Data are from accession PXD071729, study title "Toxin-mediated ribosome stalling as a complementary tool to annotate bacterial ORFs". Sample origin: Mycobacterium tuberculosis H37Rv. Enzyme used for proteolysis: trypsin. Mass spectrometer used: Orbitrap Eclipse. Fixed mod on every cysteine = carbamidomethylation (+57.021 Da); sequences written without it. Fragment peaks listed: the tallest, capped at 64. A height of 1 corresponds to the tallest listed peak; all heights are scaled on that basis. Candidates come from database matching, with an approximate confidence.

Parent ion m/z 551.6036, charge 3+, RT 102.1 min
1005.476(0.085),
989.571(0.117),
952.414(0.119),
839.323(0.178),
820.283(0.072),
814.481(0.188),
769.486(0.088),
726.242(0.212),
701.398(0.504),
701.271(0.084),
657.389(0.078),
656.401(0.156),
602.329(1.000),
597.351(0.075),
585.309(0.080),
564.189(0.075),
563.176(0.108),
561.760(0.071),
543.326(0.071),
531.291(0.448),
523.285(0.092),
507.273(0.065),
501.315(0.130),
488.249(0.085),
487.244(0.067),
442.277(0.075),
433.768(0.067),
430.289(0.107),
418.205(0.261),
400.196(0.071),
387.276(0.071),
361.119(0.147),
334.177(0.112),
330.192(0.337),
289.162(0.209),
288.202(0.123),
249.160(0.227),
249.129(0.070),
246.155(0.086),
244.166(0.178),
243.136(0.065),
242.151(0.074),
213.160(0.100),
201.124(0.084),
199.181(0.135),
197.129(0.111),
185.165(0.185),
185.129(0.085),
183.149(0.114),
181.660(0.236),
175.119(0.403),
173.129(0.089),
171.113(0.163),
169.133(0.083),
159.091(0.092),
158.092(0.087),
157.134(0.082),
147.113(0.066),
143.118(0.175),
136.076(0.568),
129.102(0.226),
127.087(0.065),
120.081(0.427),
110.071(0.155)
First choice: DSCEAYLLVALENR - very high
Elemental formula: C70H113N19O25S; Calculated monoisotopic mass: 1651.7876 Da; Share of listed intensity explained: 53%; Cleavages seen: 9 of 13; Neutral mass: 1651.789 Da; Residues the ladder does not order: D1-A5
Assigned peaks: 136.076 -> imm. Y | 143.118 -> int VA-CO | 157.134 -> int AL-CO | 158.092 -> y1-NH3 | 171.113 -> int VA | 175.119 -> y1 | 185.129 -> int AL | 185.165 -> int LV-CO | 213.160 -> int LV | 243.136 -> int LE | 289.162 -> y2 | 361.119 -> int CEA | 400.196 -> y3-H2O | 418.205 -> y3 | 531.291 -> y4 | 563.176 -> b5 | 585.309 -> y5-NH3 | 602.329 -> y5 | 701.398 -> y6 | 726.242 -> b6 | 814.481 -> y7 | 839.323 -> b7 | 952.414 -> b8